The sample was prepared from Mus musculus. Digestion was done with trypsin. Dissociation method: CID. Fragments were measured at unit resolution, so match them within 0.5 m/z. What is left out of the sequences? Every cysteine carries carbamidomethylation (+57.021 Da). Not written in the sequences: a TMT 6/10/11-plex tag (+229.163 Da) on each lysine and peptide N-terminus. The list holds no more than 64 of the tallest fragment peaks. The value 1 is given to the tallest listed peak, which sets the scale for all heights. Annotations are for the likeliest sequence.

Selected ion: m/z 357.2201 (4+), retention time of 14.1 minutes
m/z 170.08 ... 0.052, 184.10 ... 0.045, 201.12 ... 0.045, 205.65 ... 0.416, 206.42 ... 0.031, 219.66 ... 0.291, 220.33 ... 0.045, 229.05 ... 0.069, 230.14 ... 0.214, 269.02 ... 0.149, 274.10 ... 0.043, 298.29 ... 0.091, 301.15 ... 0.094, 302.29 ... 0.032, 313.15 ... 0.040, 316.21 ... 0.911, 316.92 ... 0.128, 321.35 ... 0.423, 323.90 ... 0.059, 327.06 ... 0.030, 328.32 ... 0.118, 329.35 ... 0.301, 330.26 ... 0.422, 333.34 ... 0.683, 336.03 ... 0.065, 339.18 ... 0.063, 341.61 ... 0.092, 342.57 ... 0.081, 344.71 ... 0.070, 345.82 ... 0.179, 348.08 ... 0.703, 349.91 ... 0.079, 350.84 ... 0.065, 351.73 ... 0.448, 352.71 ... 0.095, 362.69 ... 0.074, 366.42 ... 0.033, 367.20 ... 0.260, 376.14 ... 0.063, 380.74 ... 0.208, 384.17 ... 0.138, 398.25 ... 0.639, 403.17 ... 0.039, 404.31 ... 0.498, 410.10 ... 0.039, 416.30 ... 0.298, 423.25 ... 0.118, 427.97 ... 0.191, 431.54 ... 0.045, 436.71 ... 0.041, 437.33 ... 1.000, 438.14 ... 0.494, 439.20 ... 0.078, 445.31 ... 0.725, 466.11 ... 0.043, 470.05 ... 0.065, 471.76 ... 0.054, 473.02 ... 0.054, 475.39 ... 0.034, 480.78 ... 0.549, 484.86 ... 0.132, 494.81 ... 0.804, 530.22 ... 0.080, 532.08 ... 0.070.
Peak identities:
- y4++, 380.74
- y5++ +A, 416.30
- y6++ +E, 480.78
- y7++ +V, 530.22
- b1 +H, 367.20
- b3++ +VE, 298.29
Leading candidate: HVEAIDKR
Estimated confidence: 85%
Could also be: something unlisted 15%
Modifications: only the fixed ones
Formula: C57[13C]8H110N16[15N]2O17
Matched intensity: 11%
Bonds covered: 4 of 7
Source protein: Leucine-rich repeat-containing protein 1 (Lrrc1, Q80VQ1)
Observed mass: 1424.851 Da
Stretches of unproven order: I5-R8